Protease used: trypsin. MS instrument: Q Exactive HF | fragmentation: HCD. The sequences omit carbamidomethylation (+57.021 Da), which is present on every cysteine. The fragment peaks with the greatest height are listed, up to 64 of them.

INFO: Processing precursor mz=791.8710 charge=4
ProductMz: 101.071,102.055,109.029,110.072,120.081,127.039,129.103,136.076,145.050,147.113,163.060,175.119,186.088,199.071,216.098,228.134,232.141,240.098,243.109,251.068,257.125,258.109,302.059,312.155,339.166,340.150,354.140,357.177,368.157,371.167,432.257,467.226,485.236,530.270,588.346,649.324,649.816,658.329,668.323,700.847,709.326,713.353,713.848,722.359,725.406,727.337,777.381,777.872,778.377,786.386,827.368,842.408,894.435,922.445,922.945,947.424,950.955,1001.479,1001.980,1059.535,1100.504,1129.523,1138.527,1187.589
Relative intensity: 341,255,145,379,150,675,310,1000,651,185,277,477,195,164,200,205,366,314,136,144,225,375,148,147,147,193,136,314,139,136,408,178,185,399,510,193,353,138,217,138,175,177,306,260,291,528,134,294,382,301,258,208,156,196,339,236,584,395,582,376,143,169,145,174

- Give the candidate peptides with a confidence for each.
    QEVQGGQYGSETGGSQQQQQGGGYHGVTVGR: 99%

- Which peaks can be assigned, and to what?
  175.119 -> y1, 232.141 -> y2, 432.257 -> y4, 588.346 -> y6, 725.406 -> y7, 1059.535 -> y11, 530.270 -> y11++, 1187.589 -> y12, 658.329 -> y13++, 722.359 -> y14++, 786.386 -> y15++, 922.445 -> y18++, 950.955 -> y19++, 1001.479 -> y20++, 258.109 -> b2, 357.177 -> b3, 485.236 -> b4, 727.337 -> b7, 947.424 -> b9, 649.324 -> y13-H2O++, 649.816 -> y13-NH3++, 713.353 -> y14-H2O++, 713.848 -> y14-NH3++, 777.381 -> y15-H2O++, 777.872 -> y15-NH3++, 1100.504 -> y22-H2O++, 1129.523 -> y23-NH3++, 240.098 -> b2-H2O, 339.166 -> b3-H2O, 340.150 -> b3-NH3, 467.226 -> b4-H2O, 709.326 -> b7-H2O, 101.071 -> a1, 186.088 -> int(QG), 216.098 -> int(SQ), 228.134 -> int(VQ), 243.109 -> int(QGG), 257.125 -> int(QQ), 371.167 -> int(QGGQ), 102.055 -> immonium E, 110.072 -> immonium H, 136.076 -> immonium Y, 778.377 -> y15-NH3++ isotope, 922.945 -> y18++ isotope, 1001.980 -> y20++ isotope

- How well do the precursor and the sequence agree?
  +7.8 ppm, based on a calculated m/z of 791.8649.

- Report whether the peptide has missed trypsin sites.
  The peptide contains none.